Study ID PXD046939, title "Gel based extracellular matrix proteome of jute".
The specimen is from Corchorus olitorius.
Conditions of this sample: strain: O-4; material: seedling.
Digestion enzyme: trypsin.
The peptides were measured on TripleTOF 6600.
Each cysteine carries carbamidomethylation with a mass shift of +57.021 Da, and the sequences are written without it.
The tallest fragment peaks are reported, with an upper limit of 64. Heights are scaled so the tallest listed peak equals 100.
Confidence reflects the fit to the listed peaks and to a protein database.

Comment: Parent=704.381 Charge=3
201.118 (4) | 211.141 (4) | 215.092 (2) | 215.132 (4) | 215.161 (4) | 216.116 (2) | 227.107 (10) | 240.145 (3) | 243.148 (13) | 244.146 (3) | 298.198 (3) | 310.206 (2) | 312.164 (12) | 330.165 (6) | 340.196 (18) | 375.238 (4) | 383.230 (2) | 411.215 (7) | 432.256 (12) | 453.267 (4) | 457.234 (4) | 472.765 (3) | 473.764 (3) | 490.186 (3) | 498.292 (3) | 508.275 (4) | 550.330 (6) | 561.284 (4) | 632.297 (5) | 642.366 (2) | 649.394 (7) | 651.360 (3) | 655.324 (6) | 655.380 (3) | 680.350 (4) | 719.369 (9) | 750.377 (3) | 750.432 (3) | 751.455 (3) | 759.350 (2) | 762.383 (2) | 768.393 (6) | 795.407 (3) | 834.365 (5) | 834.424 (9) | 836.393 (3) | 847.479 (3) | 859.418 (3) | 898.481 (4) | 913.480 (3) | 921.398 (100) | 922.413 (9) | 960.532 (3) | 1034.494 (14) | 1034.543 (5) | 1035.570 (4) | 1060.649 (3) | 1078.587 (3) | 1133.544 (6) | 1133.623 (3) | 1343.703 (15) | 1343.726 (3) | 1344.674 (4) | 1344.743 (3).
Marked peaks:
| m/z | ion |
|---|---|
| 375.24 | y3 |
| 432.26 | y4 |
| 561.28 | y5 |
| 632.30 | y6 |
| 719.37 | y7 |
| 834.37 | y8 |
| 921.40 | y9 |
| 1034.49 | y10 |
| 1133.54 | y11 |
| 1343.70 | y13 |
| 330.17 | b3 |
| 655.32 | b6 |
| 768.39 | b7 |
| 312.16 | b3-H2O |
| 411.22 | b4-H2O |
| 508.28 | b5-H2O |
| 750.38 | b7-H2O |
| 847.48 | b8-H2O |
| 960.53 | b9-H2O |
| 215.13 | a2 |
| 211.14 | int LP |
| 310.21 | int PLV |
| 453.27 | int ELPL |
| 649.39 | int PELPLV |
| 922.41 | y9 M+1 |
Ranking:
#1 IESVPELPLVISDSAEGVEK (prob. 0.99)
Mods: none | Chemical formula: C93H155N21O34 | Explained intensity: 62% | Bond coverage: 12 of 19 | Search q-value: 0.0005 | Protein: Ribosomal protein L4/L1e (COLO4_10995, A0A1R3K663) | Position in protein: 149-168 | Taxon: Corchorus olitorius | Measured neutral mass: 2110.121 Da